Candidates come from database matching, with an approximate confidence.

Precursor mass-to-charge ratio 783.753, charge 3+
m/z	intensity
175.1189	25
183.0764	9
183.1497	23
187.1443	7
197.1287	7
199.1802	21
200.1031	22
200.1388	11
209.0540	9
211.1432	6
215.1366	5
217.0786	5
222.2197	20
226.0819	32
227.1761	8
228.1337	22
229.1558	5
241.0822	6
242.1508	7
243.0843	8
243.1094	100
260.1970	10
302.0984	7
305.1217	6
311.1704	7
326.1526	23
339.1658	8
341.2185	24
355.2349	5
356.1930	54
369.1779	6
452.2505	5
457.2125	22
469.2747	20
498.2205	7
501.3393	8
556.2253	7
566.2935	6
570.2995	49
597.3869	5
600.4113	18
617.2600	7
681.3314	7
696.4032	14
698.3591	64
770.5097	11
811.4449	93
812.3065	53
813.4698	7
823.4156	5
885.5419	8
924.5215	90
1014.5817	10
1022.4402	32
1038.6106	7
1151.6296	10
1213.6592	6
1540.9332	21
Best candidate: NQILNLTTDNANILLQID(-h2o)NAR (highly likely, 85%)
Theoretical neutral mass: 2348.2448 Da; Cleavages seen: 10 of 20; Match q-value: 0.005; Protein: Keratin, type I cytoskeletal 10 (KRT10, P13645); Taxon: Homo sapiens; Measured neutral mass: 2348.237 Da
What each peak is:
ion	m/z
y1	175.1189
y4	457.2125
y5	570.2995
y6	698.3591
y7	811.4449
y8	924.5215
b2	243.1094
b3	356.1930
b4	469.2747
b6	696.4032
y6-NH3	681.3314
b2-NH3	226.0819
b3-NH3	339.1658
b4-NH3	452.2505
b5-NH3	566.2935
int. IL-CO	199.1802
int. LN-CO	200.1388
int. IL	227.1761
int. LN	228.1337
int. QI	242.1508
int. ILN	341.2185
int. QIL	355.2349

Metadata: Organism: Sordaria macrospora. The sample: material: mycelium, biotin affinity-enriched proteins; medium: Biomalt maize medium. The protein sample was treated with trypsin for digestion. Recorded on Q Exactive HF. Charge deconvolution was applied to those fragments whose charge was readable.